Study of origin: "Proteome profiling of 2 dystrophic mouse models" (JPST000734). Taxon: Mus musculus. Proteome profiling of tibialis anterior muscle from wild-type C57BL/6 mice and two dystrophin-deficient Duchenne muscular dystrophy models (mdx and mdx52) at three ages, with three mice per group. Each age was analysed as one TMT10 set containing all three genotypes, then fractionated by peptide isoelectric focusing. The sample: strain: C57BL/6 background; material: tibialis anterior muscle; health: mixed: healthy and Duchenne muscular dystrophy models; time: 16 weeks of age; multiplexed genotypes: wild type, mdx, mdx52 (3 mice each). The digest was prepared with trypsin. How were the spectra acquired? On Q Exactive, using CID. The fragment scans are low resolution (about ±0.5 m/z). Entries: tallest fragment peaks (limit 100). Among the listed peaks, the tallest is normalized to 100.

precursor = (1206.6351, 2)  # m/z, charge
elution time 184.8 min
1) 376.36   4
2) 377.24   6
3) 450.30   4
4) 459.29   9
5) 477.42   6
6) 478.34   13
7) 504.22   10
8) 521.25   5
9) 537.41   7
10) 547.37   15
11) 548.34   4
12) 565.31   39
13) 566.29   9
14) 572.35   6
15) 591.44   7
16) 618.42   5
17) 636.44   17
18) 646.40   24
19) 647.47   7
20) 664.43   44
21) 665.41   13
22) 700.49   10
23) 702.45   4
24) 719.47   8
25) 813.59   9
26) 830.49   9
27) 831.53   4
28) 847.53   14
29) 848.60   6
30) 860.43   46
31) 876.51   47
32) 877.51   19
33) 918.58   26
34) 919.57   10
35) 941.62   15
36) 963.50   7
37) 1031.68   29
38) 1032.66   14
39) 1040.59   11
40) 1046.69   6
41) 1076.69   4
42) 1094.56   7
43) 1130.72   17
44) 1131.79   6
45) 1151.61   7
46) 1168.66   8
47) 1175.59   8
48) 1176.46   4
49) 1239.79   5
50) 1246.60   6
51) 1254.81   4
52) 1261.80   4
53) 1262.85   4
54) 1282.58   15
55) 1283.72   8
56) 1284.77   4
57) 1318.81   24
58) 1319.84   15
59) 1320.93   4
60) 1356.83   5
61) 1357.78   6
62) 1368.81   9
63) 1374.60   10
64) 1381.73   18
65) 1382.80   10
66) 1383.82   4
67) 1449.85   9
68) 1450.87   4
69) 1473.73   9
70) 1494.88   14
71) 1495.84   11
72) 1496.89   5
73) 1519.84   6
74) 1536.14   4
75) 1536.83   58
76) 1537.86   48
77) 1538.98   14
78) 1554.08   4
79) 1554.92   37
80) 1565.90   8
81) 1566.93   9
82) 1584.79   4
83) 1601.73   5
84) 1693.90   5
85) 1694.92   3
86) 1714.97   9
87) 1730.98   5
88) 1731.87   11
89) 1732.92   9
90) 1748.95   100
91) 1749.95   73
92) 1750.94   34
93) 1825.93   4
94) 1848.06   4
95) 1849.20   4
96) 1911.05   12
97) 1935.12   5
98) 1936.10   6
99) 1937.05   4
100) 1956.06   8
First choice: (+229.16)-FTSVPDSMGMVLAQQNTK(+229.16)
How sure: confident
Mass error: -1.6 ppm
Cleavages seen: 16 of 17
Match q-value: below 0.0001
Precursor neutral mass: 2411.256 Da
Residues whose order the peaks leave open: P5-D6
Annotated peaks: y(14) = 1748.95; y(14) 13C = 1749.95; y(12) = 1536.83; y(12) 13C = 1537.86; b(6) = 876.51; b(4) = 664.43; b(3) = 565.31; y(7) = 1031.68; y(6) = 918.58; y(10) = 1318.81; b(4)-H2O = 646.40; b(6) 13C = 877.51; b(11) = 1381.73; y(8) = 1130.72; a(4) = 636.44; b(10) = 1282.58; y(10) 13C = 1319.84; b(3)-H2O = 547.37; y(7) 13C = 1032.66; y(5) = 847.53; b(12) = 1494.88; b(4) 13C = 665.41; b(2) = 478.34; y(14)-NH3 = 1731.87; b(12) 13C = 1495.84; b(11) 13C = 1382.80; y(6) 13C = 919.57; y(14)-NH3 13C = 1732.92; b(13) 13C = 1566.93; y(11) = 1449.85; b(3) 13C = 566.29; y(2)-H2O = 459.29; y(5)-NH3 = 830.49; b(13) = 1565.90; y(4) = 719.47; b(10) 13C = 1283.72; b(9) = 1151.61; b(8) = 1094.56; y(3) = 591.44; b(4)-H2O 13C = 647.47; b(7) = 963.50; a(3) = 537.41; y(8) 13C = 1131.79; y(12)-NH3 = 1519.84; b(1) = 377.24; y(2) = 477.42; b(14) = 1693.90; y(14)-H2O = 1730.98; y(16) = 1935.12; y(4)-NH3 = 702.45; y(1) = 376.36; y(11) 13C = 1450.87; y(5)-NH3 13C = 831.53; y(9) = 1261.80; y(15) = 1848.06; b(8)-H2O = 1076.69; a(2) = 450.30; y(15) 13C = 1849.20; b(14) 13C = 1694.92